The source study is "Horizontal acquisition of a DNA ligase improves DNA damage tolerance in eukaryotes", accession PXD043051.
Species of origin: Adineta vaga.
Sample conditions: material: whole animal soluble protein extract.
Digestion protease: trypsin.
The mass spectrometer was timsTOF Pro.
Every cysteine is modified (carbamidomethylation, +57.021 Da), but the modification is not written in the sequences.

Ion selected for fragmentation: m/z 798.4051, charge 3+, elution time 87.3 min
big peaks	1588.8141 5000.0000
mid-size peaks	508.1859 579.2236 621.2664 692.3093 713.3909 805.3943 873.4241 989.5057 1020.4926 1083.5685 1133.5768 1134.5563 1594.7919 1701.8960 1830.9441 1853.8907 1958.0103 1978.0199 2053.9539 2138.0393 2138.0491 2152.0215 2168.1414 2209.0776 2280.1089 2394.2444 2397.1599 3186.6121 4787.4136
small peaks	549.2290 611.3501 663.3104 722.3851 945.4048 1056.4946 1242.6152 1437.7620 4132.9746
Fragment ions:
- y6, 713.3909
- y7 +C, 873.4241
- y8 +F, 1020.4926
- y9 +L, 1133.5768
- y14, 1588.8141
- y15 +I, 1701.8960
- y16 +E, 1830.9441
- y17 +F, 1978.0199
- y17++, 989.5057
- y18 +C, 2138.0393
- y19 +A, 2209.0776
- y20 +A, 2280.1089
- b6, 692.3093
- b7 +I, 805.3943
- b12-H2O, 1242.6152
- internal ACFE, 508.1859
Assignment: IAACFEIPASSILFCTLNTHK
Estimated confidence: confident
Alternative assignments: none in contention
Modified residues: only the fixed ones | Chemical formula: C107H169N27O31S2 | Theoretical neutral mass: 2392.1919 Da | Intensity explained: 52% | Bond coverage: 11 of 20 | Precursor neutral mass: 2392.193 Da